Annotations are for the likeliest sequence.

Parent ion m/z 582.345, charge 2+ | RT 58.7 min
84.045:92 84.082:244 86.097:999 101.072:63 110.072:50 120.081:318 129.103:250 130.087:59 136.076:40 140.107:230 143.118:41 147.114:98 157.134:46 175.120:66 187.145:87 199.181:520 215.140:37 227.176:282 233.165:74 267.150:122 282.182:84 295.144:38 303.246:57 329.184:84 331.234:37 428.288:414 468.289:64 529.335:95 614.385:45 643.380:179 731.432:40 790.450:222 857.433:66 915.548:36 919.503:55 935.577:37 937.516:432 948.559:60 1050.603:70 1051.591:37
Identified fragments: 147.11 (y1) | 331.23 (y2) | 428.29 (y3) | 529.34 (y4) | 643.38 (y5) | 790.45 (y6) | 937.52 (y7) | 1050.60 (y8) | 227.18 (b2) | 129.10 (y1-H2O) | 130.09 (y1-NH3) | 919.50 (y7-H2O) | 199.18 (a2) | 267.15 (FF-CO internal) | 282.18 (PK(prop) internal) | 295.14 (FF internal) | 84.08 (imm. K-NH3) | 86.10 (imm. L/I) | 120.08 (imm. F)
Candidates: {"ILFFNTPK(prop)K": 0.90}
Modified residues: propionylation on K8; Molecular formula: C58H90N12O13; Intensity explained: 77%; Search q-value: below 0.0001; Protein: 26S proteasome non-ATPase regulatory subunit 8 (PSMD8, P48556); Position in protein: 290-298; Species: Homo sapiens; Measured neutral mass: 1162.675 Da

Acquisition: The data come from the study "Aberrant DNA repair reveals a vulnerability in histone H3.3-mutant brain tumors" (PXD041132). organism=Homo sapiens. Recorded for this sample: strain: U2OS; material: cells (histone gel bands from total extract). Protease for the digest: trypsin. Measured on Q Exactive HF (HCD).